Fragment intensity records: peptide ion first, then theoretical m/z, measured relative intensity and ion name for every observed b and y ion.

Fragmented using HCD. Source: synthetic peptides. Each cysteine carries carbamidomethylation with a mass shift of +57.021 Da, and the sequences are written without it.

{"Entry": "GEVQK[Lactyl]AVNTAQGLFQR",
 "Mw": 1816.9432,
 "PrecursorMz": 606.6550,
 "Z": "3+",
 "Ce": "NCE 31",
 "masses": [175.119, 187.071, 225.627, 286.140, 303.178, 307.661, 374.709, 392.714, 410.227, 414.198, 449.735, 450.246, 460.751, 500.259, 517.773, 563.330, 567.307, 614.314, 620.352, 628.318, 685.352, 748.410, 758.394, 766.913, 784.420, 819.447, 822.423, 898.463, 920.495, 999.511, 1034.538, 1070.548, 1133.606, 1204.643, 1404.759],
 "heights": [481, 568, 16, 265, 236, 10, 44, 5, 11, 109, 15, 430, 7, 80, 57, 174, 33, 308, 999, 60, 196, 754, 38, 20, 248, 399, 50, 29, 125, 66, 172, 17, 20, 32, 5],
 "label": ["y1+", "b2+", "y3++", "b3+", "y2+", "b5++", "y6++", "b7++", "y7++", "b4+", "b8++", "y3+", "y8++", "b9++", "y9++", "y4+", "y10++", "b5+", "y5+", "b12++", "b6+", "y6+", "b14++", "y13++", "b7+", "y7+", "b15++", "b8+", "y8+", "b9+", "y9+", "b10+", "y10+", "y11+", "y12+"]}

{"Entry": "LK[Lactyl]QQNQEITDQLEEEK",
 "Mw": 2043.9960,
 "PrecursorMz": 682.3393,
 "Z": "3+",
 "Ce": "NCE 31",
 "masses": [147.113, 203.103, 221.637, 276.155, 285.666, 314.207, 342.687, 405.198, 406.717, 442.266, 445.709, 471.238, 496.233, 534.241, 552.775, 570.325, 578.304, 617.296, 647.325, 684.367, 775.383, 802.376, 812.426, 866.405, 890.410, 941.469, 991.458, 1054.553, 1104.542, 1233.584, 1270.627],
 "heights": [516, 42, 76, 117, 11, 293, 248, 241, 340, 303, 75, 101, 96, 383, 57, 273, 95, 10, 323, 101, 283, 17, 79, 399, 463, 224, 999, 9, 409, 138, 8],
 "label": ["y1+", "y3++", "b3++", "y2+", "b4++", "b2+", "b5++", "y3+", "b6++", "b3+", "y7++", "b7++", "y8++", "y4+", "y9++", "b4+", "b9++", "y10++", "y5+", "b5+", "y6+", "y13++", "b6+", "y14++", "y7+", "b7+", "y8+", "b8+", "y9+", "y10+", "b10+"]}

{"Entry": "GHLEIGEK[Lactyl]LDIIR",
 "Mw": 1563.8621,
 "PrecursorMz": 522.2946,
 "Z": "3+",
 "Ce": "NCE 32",
 "masses": [175.119, 195.088, 258.661, 288.203, 304.164, 308.172, 401.287, 437.214, 468.743, 508.293, 516.314, 550.298, 607.320, 629.398, 736.362, 829.514, 936.479, 958.557, 1015.578],
 "heights": [460, 364, 29, 239, 10, 202, 299, 362, 20, 103, 999, 181, 108, 878, 263, 145, 254, 52, 26],
 "label": ["y1+", "b2+", "y4++", "y2+", "b6++", "b3+", "y3+", "b4+", "b8++", "y8++", "y4+", "b5+", "b6+", "y5+", "b7+", "y6+", "b8+", "y7+", "y8+"]}

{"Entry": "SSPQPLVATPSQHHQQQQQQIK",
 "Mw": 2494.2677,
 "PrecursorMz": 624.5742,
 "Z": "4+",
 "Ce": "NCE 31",
 "masses": [147.113, 175.071, 260.197, 388.255, 400.183, 497.235, 514.778, 516.314, 538.941, 644.373, 651.837, 667.020, 699.371, 759.382, 772.431, 798.400, 807.908, 858.432, 893.951, 900.490, 943.485, 1000.027, 1028.548, 1048.553, 1054.517, 1165.607, 1302.666],
 "heights": [100, 183, 30, 25, 35, 59, 79, 114, 527, 66, 120, 103, 111, 47, 86, 41, 999, 89, 226, 15, 291, 74, 9, 377, 88, 135, 21],
 "label": ["y1+", "b2+", "y2+", "y3+", "b4+", "b5+", "y8++", "y4+", "y13+++", "y5+", "y10++", "y17+++", "y18+++", "y12++", "y6+", "b15++", "y13++", "y14++", "y15++", "y7+", "y16++", "y17++", "y8+", "y18++", "b19++", "y9+", "y10+"]}

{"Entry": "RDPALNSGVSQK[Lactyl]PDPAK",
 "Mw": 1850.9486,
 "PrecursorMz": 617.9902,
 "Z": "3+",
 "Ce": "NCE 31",
 "masses": [147.113, 218.150, 220.616, 272.135, 277.158, 315.203, 334.180, 364.203, 369.188, 377.696, 406.206, 430.230, 440.225, 471.748, 499.257, 527.282, 553.309, 593.309, 650.331, 663.344, 667.352, 727.398, 754.384, 811.406, 848.431, 855.457, 910.474, 942.489, 997.506, 1041.557, 1098.579, 1125.565],
 "heights": [693, 172, 14, 70, 93, 970, 30, 66, 320, 68, 30, 45, 394, 64, 101, 999, 447, 174, 25, 108, 353, 563, 62, 762, 4, 274, 331, 581, 35, 75, 49, 79],
 "label": ["y1+", "y2+", "b4++", "b2+", "b5++", "y3+", "b6++", "y6++", "b3+", "b7++", "b8++", "y4+", "b4+", "y8++", "b10++", "y5+", "b5+", "y11++", "y12++", "b12++", "b6+", "y6+", "b7+", "b8+", "y16++", "y7+", "b9+", "y8+", "b10+", "y9+", "y10+", "b11+"]}

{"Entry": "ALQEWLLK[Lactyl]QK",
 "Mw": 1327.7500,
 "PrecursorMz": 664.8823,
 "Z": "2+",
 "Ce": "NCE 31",
 "masses": [147.113, 185.128, 275.171, 313.187, 442.230, 444.271, 475.287, 572.822, 588.372, 628.309, 701.456, 741.393, 854.477, 887.535, 1016.578, 1054.593, 1144.636, 1182.652, 1257.720],
 "heights": [556, 592, 373, 459, 208, 15, 999, 89, 967, 20, 701, 117, 90, 717, 525, 14, 191, 31, 10],
 "label": ["y1+", "b2+", "y2+", "b3+", "b4+", "y6++", "y3+", "y8++", "y4+", "b5+", "y5+", "b6+", "b7+", "y6+", "y7+", "b8+", "y8+", "b9+", "y9+"]}

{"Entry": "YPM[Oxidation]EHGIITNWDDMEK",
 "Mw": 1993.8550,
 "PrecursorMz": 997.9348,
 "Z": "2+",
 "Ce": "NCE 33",
 "masses": [147.113, 261.123, 276.155, 407.196, 522.223, 637.250],
 "heights": [471, 482, 277, 212, 491, 999],
 "label": ["y1+", "b2+", "y2+", "y3+", "y4+", "y5+"]}

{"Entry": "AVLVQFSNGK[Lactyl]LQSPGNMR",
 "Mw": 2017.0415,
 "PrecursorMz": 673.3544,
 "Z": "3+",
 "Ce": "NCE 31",
 "masses": [171.113, 175.119, 239.116, 284.197, 287.642, 306.159, 331.158, 383.265, 395.187, 477.224, 511.324, 574.277, 580.298, 615.348, 661.309, 745.424, 771.420, 789.367, 902.451, 916.489, 922.472, 1102.567, 1116.605, 1159.589, 1229.689, 1273.632, 1360.664, 1507.732],
 "heights": [700, 576, 22, 543, 265, 112, 89, 168, 53, 238, 35, 999, 8, 8, 973, 67, 55, 673, 443, 80, 14, 54, 65, 52, 10, 29, 64, 45],
 "label": ["b2+", "y1+", "y4++", "b3+", "y5++", "y2+", "y6++", "b4+", "y7++", "y4+", "b5+", "y5+", "y10++", "b11++", "y6+", "b7+", "b14++", "y7+", "y8+", "b9+", "b17++", "y9+", "b10+", "y10+", "b11+", "y11+", "y12+", "y13+"]}